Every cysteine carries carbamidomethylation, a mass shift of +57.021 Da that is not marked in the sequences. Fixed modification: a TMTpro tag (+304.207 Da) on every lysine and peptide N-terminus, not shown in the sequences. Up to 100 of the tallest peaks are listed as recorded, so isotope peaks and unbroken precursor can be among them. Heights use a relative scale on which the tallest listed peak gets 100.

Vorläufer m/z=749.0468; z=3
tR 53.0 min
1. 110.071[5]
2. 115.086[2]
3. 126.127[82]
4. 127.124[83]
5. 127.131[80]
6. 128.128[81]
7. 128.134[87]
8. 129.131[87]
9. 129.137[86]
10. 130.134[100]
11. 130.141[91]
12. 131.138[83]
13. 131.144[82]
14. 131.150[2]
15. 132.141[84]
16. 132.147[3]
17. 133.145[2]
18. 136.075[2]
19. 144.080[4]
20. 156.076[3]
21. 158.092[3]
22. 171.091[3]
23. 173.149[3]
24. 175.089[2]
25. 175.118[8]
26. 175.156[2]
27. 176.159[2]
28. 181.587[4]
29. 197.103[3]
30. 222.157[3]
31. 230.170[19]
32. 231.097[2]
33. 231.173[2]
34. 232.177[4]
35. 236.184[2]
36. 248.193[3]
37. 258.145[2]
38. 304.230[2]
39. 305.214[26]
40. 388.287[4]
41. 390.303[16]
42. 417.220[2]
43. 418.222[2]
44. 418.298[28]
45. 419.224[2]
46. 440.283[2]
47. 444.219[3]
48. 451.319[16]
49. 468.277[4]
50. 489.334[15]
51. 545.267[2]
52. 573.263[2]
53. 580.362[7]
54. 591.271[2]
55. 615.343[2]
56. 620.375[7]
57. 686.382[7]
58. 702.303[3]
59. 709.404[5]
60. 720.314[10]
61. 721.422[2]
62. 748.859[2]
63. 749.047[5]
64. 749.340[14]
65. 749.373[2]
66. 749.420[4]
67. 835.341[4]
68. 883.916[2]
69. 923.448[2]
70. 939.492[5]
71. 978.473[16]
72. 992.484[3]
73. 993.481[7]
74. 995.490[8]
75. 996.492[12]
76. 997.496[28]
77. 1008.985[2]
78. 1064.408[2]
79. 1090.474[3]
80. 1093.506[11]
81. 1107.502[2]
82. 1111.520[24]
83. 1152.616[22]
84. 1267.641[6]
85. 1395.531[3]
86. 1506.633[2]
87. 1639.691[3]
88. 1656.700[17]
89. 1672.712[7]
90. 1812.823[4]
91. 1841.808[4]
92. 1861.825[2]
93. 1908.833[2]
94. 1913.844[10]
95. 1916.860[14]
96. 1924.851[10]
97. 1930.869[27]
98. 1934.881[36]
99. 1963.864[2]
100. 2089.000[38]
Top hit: IAMENDDGRTEEEK (0.99)
Mods: only the fixed ones
Calculated monoisotopic mass: 2244.1189 Da
Matched intensity: 73%
Cleavages seen: 9 of 13
Protein: Ataxin-2-like protein (Atxn2l, Q7TQH0)
Location: 311-324
Stretches of unproven order: E4-D6, G8-R9, T10-E11
Ion assignments: 451.319 -> y1 | 580.362 -> y2 | 709.404 -> y3 | 939.492 -> y5 | 1152.616 -> y7 | 1267.641 -> y8 | 418.298 -> b1 | 489.334 -> b2 | 620.375 -> b3 | 1093.506 -> b7 | 390.303 -> a1 | 749.047 -> precursor^3 | 444.219 -> int(GRTE) | 305.214 -> cleaved tag | 126.127 -> tag reporter | 127.124 -> tag reporter | 127.131 -> tag reporter | 128.128 -> tag reporter | 128.134 -> tag reporter | 129.131 -> tag reporter | 129.137 -> tag reporter | 130.134 -> tag reporter | 130.141 -> tag reporter | 131.138 -> tag reporter | 131.144 -> tag reporter | 131.150 -> tag reporter | 132.141 -> tag reporter | 132.147 -> tag reporter | 133.145 -> tag reporter

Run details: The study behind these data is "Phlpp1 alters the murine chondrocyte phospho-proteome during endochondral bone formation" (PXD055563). Sample organism: Mus musculus. Digestion was done with trypsin. For these measurements the instrument was Orbitrap Fusion Lumos.